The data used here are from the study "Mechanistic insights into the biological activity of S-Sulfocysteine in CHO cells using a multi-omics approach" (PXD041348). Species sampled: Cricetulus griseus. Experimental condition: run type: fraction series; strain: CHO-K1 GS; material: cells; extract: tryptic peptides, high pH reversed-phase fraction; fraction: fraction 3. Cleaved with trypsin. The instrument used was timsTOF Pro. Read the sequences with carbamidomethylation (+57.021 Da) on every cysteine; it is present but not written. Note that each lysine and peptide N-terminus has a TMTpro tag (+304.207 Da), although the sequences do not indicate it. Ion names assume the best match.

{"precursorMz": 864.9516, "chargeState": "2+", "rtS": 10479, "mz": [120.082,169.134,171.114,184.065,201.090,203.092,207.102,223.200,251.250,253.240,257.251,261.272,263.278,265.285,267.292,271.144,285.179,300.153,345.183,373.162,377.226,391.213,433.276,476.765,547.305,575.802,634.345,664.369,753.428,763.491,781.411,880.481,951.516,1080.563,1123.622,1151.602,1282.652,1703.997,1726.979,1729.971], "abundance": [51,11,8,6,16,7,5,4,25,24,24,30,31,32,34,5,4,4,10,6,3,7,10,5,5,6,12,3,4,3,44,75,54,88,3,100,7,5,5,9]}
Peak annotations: imm. F (120.082), int(VA) (171.114), int(VAE) (300.153), b1 (433.276), b2 (547.305), b3 (634.345), b4 (781.411), b5 (880.481), b6 (951.516), b7 (1080.563), b8 (1151.602), b9 (1282.652)
Ranked matches:
  QNSFVAEAMLLMA (prob. 0.99)
Elemental formula: C70[13C]7H126N16[15N]2O22S2
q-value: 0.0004
Cleavage: one end was not made by the enzyme
Order not fixed by the main ion series: L10-A13